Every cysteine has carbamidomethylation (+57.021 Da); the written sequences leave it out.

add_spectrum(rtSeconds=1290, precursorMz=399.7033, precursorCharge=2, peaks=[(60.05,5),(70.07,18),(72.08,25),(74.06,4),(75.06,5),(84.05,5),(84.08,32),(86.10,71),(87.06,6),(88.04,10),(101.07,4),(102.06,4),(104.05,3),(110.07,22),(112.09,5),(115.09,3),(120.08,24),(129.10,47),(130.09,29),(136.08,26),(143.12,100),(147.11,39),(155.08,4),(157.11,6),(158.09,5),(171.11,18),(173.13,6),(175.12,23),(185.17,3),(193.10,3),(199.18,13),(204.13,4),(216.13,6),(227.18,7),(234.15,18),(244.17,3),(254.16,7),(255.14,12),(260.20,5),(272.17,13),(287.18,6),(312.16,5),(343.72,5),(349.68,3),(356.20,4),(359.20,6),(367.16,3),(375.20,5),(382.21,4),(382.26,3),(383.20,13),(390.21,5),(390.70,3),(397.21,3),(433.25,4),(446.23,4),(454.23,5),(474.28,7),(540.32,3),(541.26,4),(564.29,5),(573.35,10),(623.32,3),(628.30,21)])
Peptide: GISSGYSK (high)
Molecular formula: C34H55N9O13; Precursor error: +0.1 ppm; Explained intensity: 55%; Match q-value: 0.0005; Order not fixed by the main ion series: G1-I2
Peak identities: 143.12 (a2), 86.10 (immonium L/I), 129.10 (y1-H2O), 147.11 (y1), 84.08 (immonium K-NH3), 130.09 (y1-NH3), 136.08 (immonium Y), 628.30 (y6), 234.15 (y2), 171.11 (b2), 216.13 (y2-H2O), 454.23 (y4), 60.05 (immonium S), 541.26 (y5), 390.70 (precursor-H2O(2+)), 397.21 (y3)

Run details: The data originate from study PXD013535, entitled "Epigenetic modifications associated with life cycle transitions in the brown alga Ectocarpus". The analysed material came from Ectocarpus siliculosus. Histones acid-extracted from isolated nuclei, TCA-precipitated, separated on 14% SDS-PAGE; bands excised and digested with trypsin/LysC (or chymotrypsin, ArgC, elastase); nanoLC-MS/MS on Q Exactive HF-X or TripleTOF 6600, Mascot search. Conditions of this sample: strain: Ec32; material: histones from isolated nuclei; extract: acid-extracted histones, SDS-PAGE gel band, protease digest. The digest was prepared with trypsin. Acquired on Q Exactive HF-X with HCD.